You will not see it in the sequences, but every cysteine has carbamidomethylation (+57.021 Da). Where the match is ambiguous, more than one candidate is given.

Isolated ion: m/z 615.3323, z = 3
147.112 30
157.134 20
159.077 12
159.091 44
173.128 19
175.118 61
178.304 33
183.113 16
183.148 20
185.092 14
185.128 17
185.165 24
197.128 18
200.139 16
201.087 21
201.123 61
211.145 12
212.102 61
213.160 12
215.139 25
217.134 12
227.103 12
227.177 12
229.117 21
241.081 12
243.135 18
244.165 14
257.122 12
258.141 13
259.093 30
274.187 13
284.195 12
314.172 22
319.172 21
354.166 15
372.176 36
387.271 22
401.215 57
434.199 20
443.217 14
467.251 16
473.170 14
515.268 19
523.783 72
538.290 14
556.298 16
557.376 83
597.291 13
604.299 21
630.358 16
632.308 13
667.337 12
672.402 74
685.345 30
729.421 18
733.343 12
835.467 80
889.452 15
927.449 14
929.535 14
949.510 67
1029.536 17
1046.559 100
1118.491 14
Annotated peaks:
175.118: y1 +R
274.187: y2 +V
387.271: y3 +I
557.376: y5 +GL
672.402: y6 +D
835.467: y7 +Y
949.510: y8 +N
1046.559: y9 +P
523.783: y9²⁺
259.093: b2 +EE
372.176: b3 +L
556.298: b5 +LA
685.345: b6 +E
1029.536: y9-NH3
515.268: y9-NH3²⁺
241.081: b2-H2O
354.166: b3-H2O
467.251: b4-H2O
538.290: b5-H2O
667.337: b6-H2O
157.134: internal LA-CO
183.148: internal IP-CO
185.128: internal LA
185.165: internal IV-CO
201.087: internal AE
211.145: internal IP
212.102: internal PN
213.160: internal IV
215.139: internal EL-CO
227.177: internal LL
243.135: internal EL
284.195: internal GLI
314.172: internal LAE
Plausible peptides: {"EELLAEIPNYDGLIVR": "almost certain, 99%"}
Modified residues: none | Chemical formula: C83H134N20O27 | Calculated mass: 1842.9727 Da | Mass error: +1.3 ppm | Bond coverage: 12 of 15 | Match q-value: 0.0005 | Neutral mass: 1842.975 Da | Residues the ladder does not order: L4-A5, G12-L13

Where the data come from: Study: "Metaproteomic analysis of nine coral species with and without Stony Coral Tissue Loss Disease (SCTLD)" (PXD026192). The proteins underwent trypsin digestion. The instrument in this experiment was Orbitrap Fusion Lumos.